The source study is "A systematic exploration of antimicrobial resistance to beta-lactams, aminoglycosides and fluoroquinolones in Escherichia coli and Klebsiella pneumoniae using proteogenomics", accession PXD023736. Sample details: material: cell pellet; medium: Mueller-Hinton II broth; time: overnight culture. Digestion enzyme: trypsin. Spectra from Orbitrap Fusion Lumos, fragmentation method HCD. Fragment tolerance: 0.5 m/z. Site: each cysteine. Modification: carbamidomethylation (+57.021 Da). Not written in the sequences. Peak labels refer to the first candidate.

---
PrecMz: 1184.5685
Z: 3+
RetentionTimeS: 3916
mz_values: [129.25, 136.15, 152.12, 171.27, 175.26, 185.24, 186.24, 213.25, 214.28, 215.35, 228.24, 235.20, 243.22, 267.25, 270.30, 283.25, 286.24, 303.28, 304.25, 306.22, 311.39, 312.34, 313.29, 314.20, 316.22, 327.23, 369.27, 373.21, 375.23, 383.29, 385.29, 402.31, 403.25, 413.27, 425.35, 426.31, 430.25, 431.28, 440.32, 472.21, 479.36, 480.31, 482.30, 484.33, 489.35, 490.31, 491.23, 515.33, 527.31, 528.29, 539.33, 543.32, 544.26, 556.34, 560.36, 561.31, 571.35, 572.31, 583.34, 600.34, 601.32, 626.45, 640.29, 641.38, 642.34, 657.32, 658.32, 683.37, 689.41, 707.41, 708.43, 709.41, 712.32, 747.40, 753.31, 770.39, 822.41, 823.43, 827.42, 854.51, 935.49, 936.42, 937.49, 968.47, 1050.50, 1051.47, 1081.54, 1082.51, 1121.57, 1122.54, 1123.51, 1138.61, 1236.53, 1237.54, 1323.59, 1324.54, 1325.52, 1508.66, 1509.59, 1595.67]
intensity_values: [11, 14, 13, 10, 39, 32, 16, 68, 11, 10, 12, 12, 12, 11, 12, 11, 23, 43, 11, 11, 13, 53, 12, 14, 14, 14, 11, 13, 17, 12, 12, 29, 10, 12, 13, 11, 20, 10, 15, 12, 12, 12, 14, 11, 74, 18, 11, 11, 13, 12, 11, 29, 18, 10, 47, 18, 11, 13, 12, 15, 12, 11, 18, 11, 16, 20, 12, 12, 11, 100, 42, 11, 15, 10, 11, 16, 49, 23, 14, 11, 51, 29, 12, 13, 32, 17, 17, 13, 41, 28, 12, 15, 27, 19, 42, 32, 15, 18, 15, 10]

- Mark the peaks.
  152.12 [y2++] | 175.26 [y1+] | 185.24 [a2+] | 213.25 [b2+] | 303.28 [y2+] | 312.34 [b3+] | 385.29 [y3-NH3+] | 402.31 [y3+] | 403.25 [y3+ 13C] | 425.35 [b4+] | 482.30 [b5+] | 489.35 [y4+] | 490.31 [y4+ 13C] | 539.33 [b6+] | 543.32 [y5-NH3+] | 560.36 [y5+] | 561.31 [y5+ 13C] | 689.41 [b8-H2O+ or y6-H2O+] | 707.41 [y6+] | 708.43 [y6+ 13C] | 822.41 [y7+] | 823.43 [y7+ 13C] | 854.51 [b9+] | 935.49 [y8+] | 936.42 [y8+ 13C] | 968.47 [b10+] | 1050.50 [y9+] | 1051.47 [y9+ 13C] | 1081.54 [b11+] | 1082.51 [b11+ 13C] | 1121.57 [y10+] | 1138.61 [b12+] | 1236.53 [y11+] | 1237.54 [y11+ 13C] | 1323.59 [y12+] | 1324.54 [y12+ 13C] | 1508.66 [y14+] | 1509.59 [y14+ 13C] | 1595.67 [y15+]

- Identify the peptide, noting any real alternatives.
  1. LVVLGGPAM[+15.9949]NIGLGGGAASSM[+15.9949]ASGQSDADLDFASVQR, probable

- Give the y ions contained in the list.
  y1, y2, y3, y4, y5, y6, y7, y8, y9, y10, y11, y12, y14 and y15.

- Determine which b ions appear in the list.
  b2, b3, b4, b5, b6, b9, b10, b11 and b12.

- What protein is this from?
  Phosphoribosylformylglycinamidine synthase (purL, Q8XA46), residues 436 to 472.

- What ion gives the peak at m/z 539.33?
  That peak, m/z 539.33, is b6+: the first 6 residues (LVVLGG), charge 1+.